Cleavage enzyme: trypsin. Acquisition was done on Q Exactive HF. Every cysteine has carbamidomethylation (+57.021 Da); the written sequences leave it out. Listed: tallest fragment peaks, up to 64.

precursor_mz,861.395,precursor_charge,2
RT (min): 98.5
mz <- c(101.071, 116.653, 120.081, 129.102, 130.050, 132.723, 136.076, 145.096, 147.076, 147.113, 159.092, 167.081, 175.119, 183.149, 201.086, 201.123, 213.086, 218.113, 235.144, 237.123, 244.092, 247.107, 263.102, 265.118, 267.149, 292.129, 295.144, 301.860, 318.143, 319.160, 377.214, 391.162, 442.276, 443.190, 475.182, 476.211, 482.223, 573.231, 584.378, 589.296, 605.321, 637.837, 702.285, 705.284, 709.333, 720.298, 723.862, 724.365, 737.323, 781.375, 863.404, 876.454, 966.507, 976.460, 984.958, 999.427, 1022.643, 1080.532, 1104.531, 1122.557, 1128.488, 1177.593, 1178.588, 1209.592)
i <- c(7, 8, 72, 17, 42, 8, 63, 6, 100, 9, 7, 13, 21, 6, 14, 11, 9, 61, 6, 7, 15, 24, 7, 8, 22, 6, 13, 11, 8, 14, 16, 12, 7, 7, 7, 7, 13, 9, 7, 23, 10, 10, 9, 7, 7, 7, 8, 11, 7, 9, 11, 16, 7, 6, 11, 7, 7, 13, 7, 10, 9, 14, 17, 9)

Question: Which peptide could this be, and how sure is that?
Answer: FFNDGGVFDQIYTAQ, probability 0.99

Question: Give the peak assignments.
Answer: 147.076 y1 | 120.081 F immonium | 136.076 Y immonium | 218.113 y2 | 130.050 y1-NH3 | 247.107 internal YT-H2O | 267.149 a2 | 244.092 internal DQ | 319.160 y3 | 201.086 y2-NH3 | 482.223 y4 | 295.144 b2 | 391.162 internal FDQ | 265.118 internal YT | 720.298 b7-NH3 | 237.123 internal YT-CO | 737.323 b7 | 101.071 Q immonium | 999.427 b9 | 709.333 a7 | 263.102 internal FD